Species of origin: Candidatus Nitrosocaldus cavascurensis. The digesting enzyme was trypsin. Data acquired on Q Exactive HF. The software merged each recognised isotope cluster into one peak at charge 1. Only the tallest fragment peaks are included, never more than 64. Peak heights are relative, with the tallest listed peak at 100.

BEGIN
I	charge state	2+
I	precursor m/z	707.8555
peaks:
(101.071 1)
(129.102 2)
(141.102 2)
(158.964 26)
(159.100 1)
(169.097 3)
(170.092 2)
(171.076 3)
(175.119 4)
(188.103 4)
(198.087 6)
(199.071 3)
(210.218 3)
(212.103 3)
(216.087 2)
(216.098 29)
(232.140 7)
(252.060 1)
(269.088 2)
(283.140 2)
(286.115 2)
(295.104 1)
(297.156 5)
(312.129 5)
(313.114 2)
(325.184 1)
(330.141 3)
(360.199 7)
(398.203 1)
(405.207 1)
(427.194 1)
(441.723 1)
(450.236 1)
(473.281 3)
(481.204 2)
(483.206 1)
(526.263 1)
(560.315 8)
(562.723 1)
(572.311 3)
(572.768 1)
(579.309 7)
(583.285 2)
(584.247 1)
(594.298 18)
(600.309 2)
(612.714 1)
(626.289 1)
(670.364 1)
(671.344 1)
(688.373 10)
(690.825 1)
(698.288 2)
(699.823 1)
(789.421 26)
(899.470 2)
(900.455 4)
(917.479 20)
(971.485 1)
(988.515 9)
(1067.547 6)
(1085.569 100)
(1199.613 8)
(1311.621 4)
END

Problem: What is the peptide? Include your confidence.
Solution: NTNPAQTQSIQGR (confident)

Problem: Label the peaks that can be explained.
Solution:
175.119,y1
232.140,y2
360.199,y3
473.281,y4
560.315,y5
688.373,y6
789.421,y7
917.479,y8
988.515,y9
1085.569,y10
1199.613,y11
600.309,y11^2
216.098,b2
330.141,b3
427.194,b4
626.289,b6
670.364,y6-H2O
671.344,y6-NH3
899.470,y8-H2O
900.455,y8-NH3
450.236,y8-H2O^2
971.485,y9-NH3
198.087,b2-H2O
199.071,b2-NH3
312.129,b3-H2O
313.114,b3-NH3
481.204,b5-NH3
188.103,a2
141.102,int. PA-CO
169.097,int. PA
212.103,int. NP
283.140,int. NPA
297.156,int. PAQ
398.203,int. PAQT
526.263,int. PAQTQ
101.071,Q immonium